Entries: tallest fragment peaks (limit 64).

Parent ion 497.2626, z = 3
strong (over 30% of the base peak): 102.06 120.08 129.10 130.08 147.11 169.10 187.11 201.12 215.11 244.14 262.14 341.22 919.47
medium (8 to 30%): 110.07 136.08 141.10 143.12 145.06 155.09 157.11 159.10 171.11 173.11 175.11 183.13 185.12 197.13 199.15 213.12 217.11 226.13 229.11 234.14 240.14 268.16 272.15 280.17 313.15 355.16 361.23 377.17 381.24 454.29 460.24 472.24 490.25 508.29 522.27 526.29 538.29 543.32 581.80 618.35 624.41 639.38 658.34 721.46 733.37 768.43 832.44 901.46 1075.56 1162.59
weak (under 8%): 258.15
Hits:
- VDISGVSVDKIDDK (0.99)
Modifications: none | Molecular formula: C63H108N16O25 | Monoisotopic mass: 1488.7672 Da | Error: -0.8 ppm | Order not shown by the fragments: V1-I3
Peak annotations: {"y1-H2O": 129.10, "y8": 919.47, "y1": 147.11, "y2": 262.14, "y6": 733.37, "y11++": 581.80, "y11": 1162.59, "y5": 618.35, "y8-H2O": 901.46, "y3": 377.17, "y7": 832.44, "y4": 490.25, "b5": 472.24, "b7": 658.34, "y10": 1075.56, "y8++": 460.24, "y10++": 538.29, "internal ISG": 258.15}

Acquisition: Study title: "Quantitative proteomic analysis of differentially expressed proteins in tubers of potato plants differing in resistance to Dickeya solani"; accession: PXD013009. The sample derives from Solanum tuberosum. Sample conditions: material: tuber tissue. The peptides come from proteins digested with trypsin. Spectrometer: Q Exactive.